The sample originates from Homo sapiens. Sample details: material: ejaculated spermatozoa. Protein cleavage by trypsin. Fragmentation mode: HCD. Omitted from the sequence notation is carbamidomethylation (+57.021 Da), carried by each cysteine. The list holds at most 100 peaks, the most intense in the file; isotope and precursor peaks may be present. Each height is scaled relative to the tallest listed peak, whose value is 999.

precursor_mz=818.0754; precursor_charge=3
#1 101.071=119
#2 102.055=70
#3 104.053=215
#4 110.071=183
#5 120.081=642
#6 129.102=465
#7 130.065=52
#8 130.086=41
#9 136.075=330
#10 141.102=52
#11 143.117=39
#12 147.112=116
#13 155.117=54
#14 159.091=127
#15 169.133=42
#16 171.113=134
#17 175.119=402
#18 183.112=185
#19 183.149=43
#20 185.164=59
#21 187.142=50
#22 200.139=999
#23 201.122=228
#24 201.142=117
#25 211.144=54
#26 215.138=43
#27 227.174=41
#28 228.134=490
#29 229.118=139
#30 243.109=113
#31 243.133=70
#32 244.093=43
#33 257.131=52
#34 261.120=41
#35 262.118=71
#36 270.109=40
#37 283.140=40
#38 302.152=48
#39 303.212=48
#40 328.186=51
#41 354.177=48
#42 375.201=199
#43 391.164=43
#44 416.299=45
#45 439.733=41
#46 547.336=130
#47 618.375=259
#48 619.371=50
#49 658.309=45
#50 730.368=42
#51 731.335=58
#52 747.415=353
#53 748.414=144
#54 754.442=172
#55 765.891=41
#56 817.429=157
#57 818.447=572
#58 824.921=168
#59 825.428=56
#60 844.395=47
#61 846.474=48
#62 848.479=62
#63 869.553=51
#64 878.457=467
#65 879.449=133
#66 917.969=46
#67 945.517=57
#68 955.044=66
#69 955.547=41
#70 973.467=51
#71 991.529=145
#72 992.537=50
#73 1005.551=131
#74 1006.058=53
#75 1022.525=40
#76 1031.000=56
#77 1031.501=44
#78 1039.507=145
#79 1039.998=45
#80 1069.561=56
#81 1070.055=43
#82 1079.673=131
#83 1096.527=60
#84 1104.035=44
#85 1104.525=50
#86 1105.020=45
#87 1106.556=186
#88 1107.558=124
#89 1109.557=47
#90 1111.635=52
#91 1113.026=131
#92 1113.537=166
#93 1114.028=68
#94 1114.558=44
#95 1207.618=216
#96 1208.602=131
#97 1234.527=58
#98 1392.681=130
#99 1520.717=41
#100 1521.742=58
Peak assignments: 101.071 (immonium Q) | 102.055 (immonium E) | 104.053 (immonium M) | 120.081 (immonium F) | 159.091 (immonium W) | 175.119 (y1) | 200.139 (a2) | 201.122 (internal DI-CO) | 201.142 (a2+i) | 228.134 (b2) | 229.118 (internal DI) | 243.109 (internal QN) | 244.093 (internal N(deam)Q) | 303.212 (y2) | 375.201 (b3) | 416.299 (y3) | 439.733 (y7²⁺) | 547.336 (y4) | 618.375 (y5) | 731.335 (b12²⁺) | 747.415 (y6) | 748.414 (y6+i) | 824.921 (y14²⁺) | 825.428 (y14²⁺+i) | 844.395 (b14-H2O²⁺) | 878.457 (y7) | 917.969 (y15²⁺) | 973.467 (y16-NH3²⁺) | 991.529 (y8) | 992.537 (y8+i) | 1031.000 (y17-NH3²⁺) | 1031.501 (y17-NH3²⁺+i) | 1039.507 (y17²⁺) | 1104.035 (y18-H2O²⁺) | 1106.556 (y9) | 1107.558 (y9+i) | 1113.026 (y18²⁺) | 1113.537 (y18²⁺+i) | 1207.618 (y10) | 1392.681 (y12)
Putative peptide: NLFN(deam)QWKQNATDIMEAMLKR (0.60); alternatively NLFNQ(deam)WKQNATDIMEAMLKR (0.40)
Protein: A-kinase anchor protein 4 (AKAP4, Q5JQC9); Residues: 410-429; Protein's organism: Homo sapiens